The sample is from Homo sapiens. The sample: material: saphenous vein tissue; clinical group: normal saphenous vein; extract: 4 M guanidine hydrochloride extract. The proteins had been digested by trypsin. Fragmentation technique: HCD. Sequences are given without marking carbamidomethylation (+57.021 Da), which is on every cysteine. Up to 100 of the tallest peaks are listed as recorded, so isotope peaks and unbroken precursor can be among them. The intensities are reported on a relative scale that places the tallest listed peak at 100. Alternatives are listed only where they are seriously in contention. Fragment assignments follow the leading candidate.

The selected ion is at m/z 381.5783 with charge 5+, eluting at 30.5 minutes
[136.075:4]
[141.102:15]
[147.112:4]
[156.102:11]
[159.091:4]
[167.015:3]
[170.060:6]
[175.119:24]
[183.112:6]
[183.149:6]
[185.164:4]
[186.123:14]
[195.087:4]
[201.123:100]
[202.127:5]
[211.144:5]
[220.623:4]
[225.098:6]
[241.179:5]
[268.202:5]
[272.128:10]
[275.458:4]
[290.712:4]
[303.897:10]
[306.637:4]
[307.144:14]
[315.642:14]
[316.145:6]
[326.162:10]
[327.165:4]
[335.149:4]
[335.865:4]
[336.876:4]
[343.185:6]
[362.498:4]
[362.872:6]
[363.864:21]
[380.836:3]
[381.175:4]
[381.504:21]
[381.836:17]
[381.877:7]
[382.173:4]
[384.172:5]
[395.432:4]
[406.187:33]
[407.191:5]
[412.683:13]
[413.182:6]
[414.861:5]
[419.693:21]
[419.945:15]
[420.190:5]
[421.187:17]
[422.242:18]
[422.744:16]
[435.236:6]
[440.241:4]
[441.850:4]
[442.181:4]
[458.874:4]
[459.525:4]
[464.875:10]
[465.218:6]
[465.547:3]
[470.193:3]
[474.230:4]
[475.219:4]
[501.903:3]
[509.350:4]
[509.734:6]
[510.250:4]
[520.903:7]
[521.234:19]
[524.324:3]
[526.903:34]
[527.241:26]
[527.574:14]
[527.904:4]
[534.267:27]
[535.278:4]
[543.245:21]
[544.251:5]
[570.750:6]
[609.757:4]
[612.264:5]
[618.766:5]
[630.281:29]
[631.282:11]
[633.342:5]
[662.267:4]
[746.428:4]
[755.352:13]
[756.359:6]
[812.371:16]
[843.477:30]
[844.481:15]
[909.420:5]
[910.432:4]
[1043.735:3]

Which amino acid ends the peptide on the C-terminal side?
R, that is, arginine.

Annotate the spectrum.
ion	m/z
y1	175.119
y2	335.149
y3	406.187
y4	543.245
y4^2	272.128
y5	630.281
y5^2	315.642
y6^2	384.172
y7^2	412.683
y7^3	275.458
y8^2	470.193
y11^2	618.766
y12^3	464.875
y13^3	526.903
y3-NH3^2	195.087
y5-H2O	612.264
y5-H2O^2	306.637
y11-H2O^2	609.757
b5-NH3^2	326.162
a2	201.123
int LP-CO	183.149
int LP	211.144
int HS	225.098
int WR	343.185
int PWR	440.241
immonium W	159.091
a2 iso1	202.127
y5^2 iso1	316.145
y3 iso1	407.191
y7^2 iso1	413.182
y13^3 iso1	527.241
y13^3 iso2	527.574
y4 iso1	544.251
y5 iso1	631.282

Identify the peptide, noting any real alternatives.
DLPWRPAEDGHSHACR
Match probability: 99%
Also possible: none